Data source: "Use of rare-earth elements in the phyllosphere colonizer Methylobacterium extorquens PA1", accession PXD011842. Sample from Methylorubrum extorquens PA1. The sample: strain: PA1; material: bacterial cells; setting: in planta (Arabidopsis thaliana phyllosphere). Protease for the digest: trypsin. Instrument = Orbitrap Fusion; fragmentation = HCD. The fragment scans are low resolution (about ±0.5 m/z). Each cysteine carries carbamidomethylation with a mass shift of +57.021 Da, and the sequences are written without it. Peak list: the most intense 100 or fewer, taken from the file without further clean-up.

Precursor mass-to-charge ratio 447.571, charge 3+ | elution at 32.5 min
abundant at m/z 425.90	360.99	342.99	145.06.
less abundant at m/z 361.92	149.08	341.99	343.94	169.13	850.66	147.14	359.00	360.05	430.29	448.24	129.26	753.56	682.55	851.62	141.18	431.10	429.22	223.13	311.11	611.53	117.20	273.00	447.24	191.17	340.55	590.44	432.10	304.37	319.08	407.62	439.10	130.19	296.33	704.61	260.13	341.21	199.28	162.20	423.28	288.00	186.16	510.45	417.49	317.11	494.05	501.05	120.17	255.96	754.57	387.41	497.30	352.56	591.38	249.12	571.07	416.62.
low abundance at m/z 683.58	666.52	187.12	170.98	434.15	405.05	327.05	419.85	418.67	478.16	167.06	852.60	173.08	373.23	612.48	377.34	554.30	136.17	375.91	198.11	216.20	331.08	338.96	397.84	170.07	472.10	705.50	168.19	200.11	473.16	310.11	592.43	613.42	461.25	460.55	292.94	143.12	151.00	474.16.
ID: SGQSMPAATHLIK
Match confidence: secure
Modifications: none; Explained intensity: 24%; Bonds covered: 9 of 12
Peak labels: 117.20 = a2 | 145.06 = b2 | 147.14 = y1 | 260.13 = y2 | 341.99 = y6++ | 373.23 = y3 | 377.34 = y7++ | 425.90 = y8++ | 510.45 = y4 | 611.53 = y5 | 612.48 = y5 isotope | 682.55 = y6 | 683.58 = y6 isotope | 753.56 = y7 | 754.57 = y7 isotope | 850.66 = y8